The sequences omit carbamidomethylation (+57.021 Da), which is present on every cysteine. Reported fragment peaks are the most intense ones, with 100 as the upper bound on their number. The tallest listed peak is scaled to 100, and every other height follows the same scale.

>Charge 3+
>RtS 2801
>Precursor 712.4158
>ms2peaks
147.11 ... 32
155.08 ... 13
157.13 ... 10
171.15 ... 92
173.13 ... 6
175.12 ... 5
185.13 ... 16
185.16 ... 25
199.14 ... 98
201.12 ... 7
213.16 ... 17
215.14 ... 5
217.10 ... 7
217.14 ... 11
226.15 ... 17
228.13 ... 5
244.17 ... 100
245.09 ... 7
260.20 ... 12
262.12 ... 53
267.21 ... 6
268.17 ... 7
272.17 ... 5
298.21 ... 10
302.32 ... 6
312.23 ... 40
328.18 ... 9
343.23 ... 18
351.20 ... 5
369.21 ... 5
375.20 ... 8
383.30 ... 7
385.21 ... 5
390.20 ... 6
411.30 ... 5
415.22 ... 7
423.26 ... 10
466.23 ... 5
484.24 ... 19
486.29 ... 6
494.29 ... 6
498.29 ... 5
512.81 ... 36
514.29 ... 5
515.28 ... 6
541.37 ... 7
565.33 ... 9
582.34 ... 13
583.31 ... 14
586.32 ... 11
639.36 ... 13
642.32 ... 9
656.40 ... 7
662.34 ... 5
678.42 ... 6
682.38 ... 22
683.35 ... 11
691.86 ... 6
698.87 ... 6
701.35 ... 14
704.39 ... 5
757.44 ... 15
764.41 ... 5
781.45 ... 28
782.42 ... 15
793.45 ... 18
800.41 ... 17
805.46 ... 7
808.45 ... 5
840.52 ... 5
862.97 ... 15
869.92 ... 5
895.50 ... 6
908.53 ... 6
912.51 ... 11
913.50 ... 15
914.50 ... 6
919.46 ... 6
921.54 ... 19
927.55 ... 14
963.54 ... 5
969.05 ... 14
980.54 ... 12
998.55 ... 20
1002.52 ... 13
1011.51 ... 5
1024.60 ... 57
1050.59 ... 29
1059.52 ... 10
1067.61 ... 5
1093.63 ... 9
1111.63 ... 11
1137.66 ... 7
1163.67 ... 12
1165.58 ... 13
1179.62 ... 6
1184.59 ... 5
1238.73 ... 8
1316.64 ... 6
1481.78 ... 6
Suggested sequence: VVLVDAGDKTLPGLTDVVVPK
Estimated probability: 99%
Other candidates: none close
Calculated mass: 2134.2249 Da
Error: +0.3 ppm
Intensity explained: 55%
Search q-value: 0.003
Neutral mass: 2134.226 Da
Cleavage: one end was not made by the enzyme
Order not fixed by the main ion series: A6-K9, G13-L14
Fragment annotation:
147.11 y1
155.08 int. PG
171.15 a2
185.16 int. VL-CO
199.14 b2
213.16 int. VL
215.14 int. TL
226.15 y2-H2O
244.17 y2
268.17 int. LPG
298.21 int. VVV
312.23 b3
328.18 int. LVD
343.23 y3
369.21 int. TLPG
383.30 a4
411.30 b4
415.22 int. TDVV
484.24 int. PGLTD
512.81 y10++
541.37 y5
583.31 int. PGLTDV
656.40 y6
757.44 y7
805.46 y16++
862.97 y17++
912.51 y18++
927.55 y9
969.05 y19++
980.54 b10-H2O
998.55 b10
1024.60 y10
1093.63 b11-H2O
1111.63 b11
1238.73 y12

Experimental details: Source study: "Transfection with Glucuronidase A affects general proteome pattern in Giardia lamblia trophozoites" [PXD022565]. The sample comes from Giardia duodenalis assemblage B. The sample: strain: WBC6; material: trophozoites; genotype: wild type (untransfected); medium: modified TYI-S-33. Digestion of the proteins employed trypsin. Tandem mass spectra were obtained on Q Exactive HF by means of HCD fragmentation.